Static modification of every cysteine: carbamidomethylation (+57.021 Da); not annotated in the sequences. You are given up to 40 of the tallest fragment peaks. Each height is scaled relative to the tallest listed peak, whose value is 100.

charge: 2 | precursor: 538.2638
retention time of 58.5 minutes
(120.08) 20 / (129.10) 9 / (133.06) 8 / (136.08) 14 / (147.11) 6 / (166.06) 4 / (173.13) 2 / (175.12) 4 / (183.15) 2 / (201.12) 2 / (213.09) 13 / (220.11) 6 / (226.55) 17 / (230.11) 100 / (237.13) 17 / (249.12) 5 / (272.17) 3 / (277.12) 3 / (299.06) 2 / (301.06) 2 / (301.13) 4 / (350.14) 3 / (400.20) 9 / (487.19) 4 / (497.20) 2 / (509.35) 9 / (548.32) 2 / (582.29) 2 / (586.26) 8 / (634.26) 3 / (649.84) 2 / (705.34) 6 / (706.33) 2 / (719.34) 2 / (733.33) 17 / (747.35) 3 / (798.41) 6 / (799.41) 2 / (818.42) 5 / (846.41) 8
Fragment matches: 133.06: y1 +N | 230.11: y2 +P | 237.13: b2 +VH | 400.20: b3 +Y | 586.26: b5 +GE | 733.33: b6 +F | 846.41: b7 +L | 213.09: y2-NH3 | 220.11: b4-H2O++ | 705.34: a6 | 818.42: a7 | 249.12: internal-EF-CO | 277.12: internal-EF | 301.13: internal-HY | 487.19: internal-HYGE | 497.20: internal-YGEF | 120.08: immonium F | 136.08: immonium Y
Best hit: VHYGEFLPN [very high]
Elemental formula: C51H70N12O14
Precursor mass error: -0.4 ppm
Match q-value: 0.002
From protein: Pyruvate, phosphate dikinase (CBS1_01605, A0ABX5QQD2)
Organism: Fervidobacterium changbaicum
Observed mass: 1074.513 Da
Peptide ends: one end was not made by the enzyme
Residues the ladder does not order: V1-H2, G4-E5

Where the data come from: The specimen is from Fervidobacterium changbaicum. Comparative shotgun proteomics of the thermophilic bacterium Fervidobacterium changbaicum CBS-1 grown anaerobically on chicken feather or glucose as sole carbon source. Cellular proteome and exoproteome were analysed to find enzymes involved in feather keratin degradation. Recorded for this sample: strain: CBS-1; genome: CP026721. Digestion: trypsin. The instrument in this experiment was Orbitrap Exploris 480.